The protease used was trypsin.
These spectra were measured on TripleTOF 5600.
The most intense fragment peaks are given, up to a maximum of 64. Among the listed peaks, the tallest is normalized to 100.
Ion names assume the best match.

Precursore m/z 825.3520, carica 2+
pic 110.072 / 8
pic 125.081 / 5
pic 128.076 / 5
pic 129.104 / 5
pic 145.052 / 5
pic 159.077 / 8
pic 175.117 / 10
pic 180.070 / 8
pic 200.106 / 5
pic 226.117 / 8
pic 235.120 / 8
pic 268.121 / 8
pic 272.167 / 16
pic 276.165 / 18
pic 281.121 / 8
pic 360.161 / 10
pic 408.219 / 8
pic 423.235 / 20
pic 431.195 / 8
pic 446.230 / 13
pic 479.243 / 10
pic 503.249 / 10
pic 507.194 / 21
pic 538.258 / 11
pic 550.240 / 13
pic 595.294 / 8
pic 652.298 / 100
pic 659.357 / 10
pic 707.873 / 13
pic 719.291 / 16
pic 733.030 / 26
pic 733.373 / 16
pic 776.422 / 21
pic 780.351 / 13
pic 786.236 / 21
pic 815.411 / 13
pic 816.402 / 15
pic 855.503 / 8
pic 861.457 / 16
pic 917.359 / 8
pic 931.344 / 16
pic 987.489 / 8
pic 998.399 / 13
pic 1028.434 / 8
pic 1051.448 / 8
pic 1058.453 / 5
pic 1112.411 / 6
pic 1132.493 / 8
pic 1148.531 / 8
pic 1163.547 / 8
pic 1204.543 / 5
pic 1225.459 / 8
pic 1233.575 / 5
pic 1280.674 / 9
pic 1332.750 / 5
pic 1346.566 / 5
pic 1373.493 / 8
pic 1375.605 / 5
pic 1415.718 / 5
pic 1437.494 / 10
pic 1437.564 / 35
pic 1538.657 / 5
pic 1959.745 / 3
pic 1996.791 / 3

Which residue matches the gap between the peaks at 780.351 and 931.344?
The gap equals 150.993 and corresponds to cysteine (C) with trioxidation, which has a residue mass of 150.994.

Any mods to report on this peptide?
Yes. Reportable: oxidation on M6 and trioxidation on C7.

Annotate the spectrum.
mz,ion
175.117,y1
276.165,y2
423.235,y3
538.258,y4
595.294,y5
652.298,y6
780.351,y7
786.236,internal PDFM[Oxidation]C[Trioxidation]Q
931.344,y8
998.399,b8
1225.459,y10
1437.564,y12

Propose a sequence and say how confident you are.
VIPDFM[Oxidation]C[Trioxidation]QGGDFTR, 0.90

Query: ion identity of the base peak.
The signal at m/z 652.298 corresponds to y6, namely the last 6 residues (GGDFTR), charge 1+.